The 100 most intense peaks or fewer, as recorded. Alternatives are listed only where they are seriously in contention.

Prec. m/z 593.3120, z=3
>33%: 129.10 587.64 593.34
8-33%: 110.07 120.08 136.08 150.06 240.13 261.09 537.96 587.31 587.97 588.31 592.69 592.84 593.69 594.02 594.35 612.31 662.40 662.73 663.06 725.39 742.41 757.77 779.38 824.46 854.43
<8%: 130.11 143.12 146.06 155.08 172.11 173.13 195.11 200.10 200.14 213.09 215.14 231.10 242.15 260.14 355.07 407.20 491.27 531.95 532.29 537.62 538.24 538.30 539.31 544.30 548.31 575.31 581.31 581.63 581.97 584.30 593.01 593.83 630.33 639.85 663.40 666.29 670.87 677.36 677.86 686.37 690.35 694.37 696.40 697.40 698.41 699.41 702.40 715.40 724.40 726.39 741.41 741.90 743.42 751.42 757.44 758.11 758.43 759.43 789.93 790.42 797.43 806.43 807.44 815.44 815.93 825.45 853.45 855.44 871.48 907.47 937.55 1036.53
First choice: QAAKTEIEKLQMKEM, near certain, 99%
Mods: none
Calculated monoisotopic mass: 1776.9114 Da
Precursor mass error: +1.6 ppm
Matched intensity: 31%
Backbone bonds with an ion: 11 of 14
Taxon: Homo sapiens
Order taken from the database: A3-K4, T5-E6, K13-E14
Annotation: 150.06 = y1; 407.20 = y3; 538.24 = y4; 666.29 = y5; 779.38 = y6; 907.47 = y7; 1036.53 = y8; 575.31 = y9²⁺; 690.35 = y11²⁺; 789.93 = y13²⁺; 825.45 = y14²⁺; 200.10 = b2; 742.41 = b7; 686.37 = b12²⁺; 261.09 = y2-H2O; 612.31 = b6-NH3; 724.40 = b7-H2O; 725.39 = b7-NH3; 853.45 = b8-H2O; 854.43 = b8-NH3; 491.27 = b9-H2O²⁺; 548.31 = b10-NH3²⁺; 677.36 = b12-H2O²⁺; 741.41 = b13-H2O²⁺; 741.90 = b13-NH3²⁺; 806.43 = b14-NH3²⁺; 172.11 = a2; 587.31 = precursor-H2O³⁺; 587.64 = precursor-NH3³⁺; 587.97 = precursor-NH3³⁺+i; 677.86 = b12-H2O²⁺+i; 726.39 = b7-NH3+i; 743.42 = b7+i; 855.44 = b8-NH3+i

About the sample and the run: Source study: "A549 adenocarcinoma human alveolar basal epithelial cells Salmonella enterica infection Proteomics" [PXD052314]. The study's record names Escherichia coli and Homo sapiens. Sample conditions: strain: A549; material: cells. No protease was added before measurement. Peptides were fragmented with HCD and the spectra were recorded on Orbitrap Exploris 480.